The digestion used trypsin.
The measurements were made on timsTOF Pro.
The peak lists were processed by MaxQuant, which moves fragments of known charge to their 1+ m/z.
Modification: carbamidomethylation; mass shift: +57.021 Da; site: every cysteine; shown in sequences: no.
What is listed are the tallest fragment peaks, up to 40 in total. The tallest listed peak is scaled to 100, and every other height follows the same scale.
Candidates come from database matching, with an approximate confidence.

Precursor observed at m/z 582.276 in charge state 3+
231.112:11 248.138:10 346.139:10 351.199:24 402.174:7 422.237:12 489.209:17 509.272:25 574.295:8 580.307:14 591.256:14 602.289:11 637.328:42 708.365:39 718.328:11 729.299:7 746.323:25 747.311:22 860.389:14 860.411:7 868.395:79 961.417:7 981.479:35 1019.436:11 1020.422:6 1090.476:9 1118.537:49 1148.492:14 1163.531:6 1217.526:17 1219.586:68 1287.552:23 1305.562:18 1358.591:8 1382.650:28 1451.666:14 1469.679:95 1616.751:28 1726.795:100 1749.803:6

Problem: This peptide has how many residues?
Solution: 16 residues.

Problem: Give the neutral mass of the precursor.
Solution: The neutral mass is 1743.806 Da, from (m/z − 1.00728) × 3.

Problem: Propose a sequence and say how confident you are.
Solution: QFSYTHICAGASAFGK
Reliability: 99%
Runners-up: nothing close

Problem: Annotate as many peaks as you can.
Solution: [(248.14, "a2"), (346.14, "b3-NH3"), (351.20, "y3"), (402.17, "YTH internal"), (422.24, "y4"), (489.21, "SYTH internal"), (509.27, "y5"), (580.31, "y6"), (637.33, "y7"), (708.37, "y8"), (746.32, "b6-H2O"), (747.31, "b6-NH3"), (860.39, "b7-NH3"), (868.40, "y9"), (981.48, "y10"), (1019.44, "b8-H2O"), (1020.42, "b8-NH3"), (1090.48, "b9-H2O"), (1118.54, "y11"), (1219.59, "y12"), (1305.56, "b12-H2O"), (1382.65, "y13"), (1451.67, "y14-H2O"), (1469.68, "y14"), (1616.75, "y15")]

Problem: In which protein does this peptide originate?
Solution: Electron transfer flavoprotein subunit alpha, mitochondrial (Etfa, Q99LC5), residues 102 to 117.

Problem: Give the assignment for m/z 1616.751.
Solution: For m/z 1616.751, the assignment is y15: the last 15 residues (FSYTHICAGASAFGK), charge 1+.

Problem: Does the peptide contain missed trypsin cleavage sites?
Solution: None were missed.